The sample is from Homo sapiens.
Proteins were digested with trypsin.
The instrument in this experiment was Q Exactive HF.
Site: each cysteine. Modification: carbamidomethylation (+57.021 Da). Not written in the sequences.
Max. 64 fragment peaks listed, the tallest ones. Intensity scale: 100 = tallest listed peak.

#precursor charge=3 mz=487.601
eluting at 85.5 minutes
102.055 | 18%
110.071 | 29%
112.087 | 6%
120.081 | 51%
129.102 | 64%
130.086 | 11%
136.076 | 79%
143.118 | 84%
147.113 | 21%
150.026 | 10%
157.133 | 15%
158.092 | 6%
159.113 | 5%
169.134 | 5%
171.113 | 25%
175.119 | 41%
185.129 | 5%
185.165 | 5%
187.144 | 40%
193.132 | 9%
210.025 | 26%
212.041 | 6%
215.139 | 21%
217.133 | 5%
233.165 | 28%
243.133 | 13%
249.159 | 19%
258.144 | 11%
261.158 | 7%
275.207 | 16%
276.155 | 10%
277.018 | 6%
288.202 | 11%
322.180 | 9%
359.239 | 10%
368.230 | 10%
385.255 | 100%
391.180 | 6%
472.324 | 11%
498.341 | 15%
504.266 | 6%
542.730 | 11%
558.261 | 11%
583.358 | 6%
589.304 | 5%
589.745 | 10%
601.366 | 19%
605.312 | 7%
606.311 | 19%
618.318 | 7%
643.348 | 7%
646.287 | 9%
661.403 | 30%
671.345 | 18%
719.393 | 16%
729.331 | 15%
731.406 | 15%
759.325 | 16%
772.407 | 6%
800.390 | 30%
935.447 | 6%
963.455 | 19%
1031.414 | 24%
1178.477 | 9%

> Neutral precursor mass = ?
Applying (m/z − 1.00728) × 3 yields 1459.781 Da.

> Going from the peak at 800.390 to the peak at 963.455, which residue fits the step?
The distance between the peaks is 163.065, which fits the residue mass of tyrosine (Y), 163.063.

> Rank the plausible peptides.
TNREGLEYIPLR
Confidence in the match: high

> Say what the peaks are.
[(175.119, "y1"), (288.202, "y2"), (385.255, "y3"), (193.132, "y3^2"), (498.341, "y4"), (661.403, "y5"), (558.261, "b5"), (671.345, "b6"), (800.390, "b7"), (963.455, "b8"), (158.092, "y1-NH3"), (368.230, "y3-NH3"), (643.348, "a6"), (102.055, "immonium E"), (112.087, "immonium R-NH3"), (136.076, "immonium Y")]

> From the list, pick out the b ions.
b5, b6, b7 and b8.

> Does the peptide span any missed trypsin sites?
n = 1; after R3.

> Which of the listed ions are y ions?
y1, y2, y3, y4 and y5.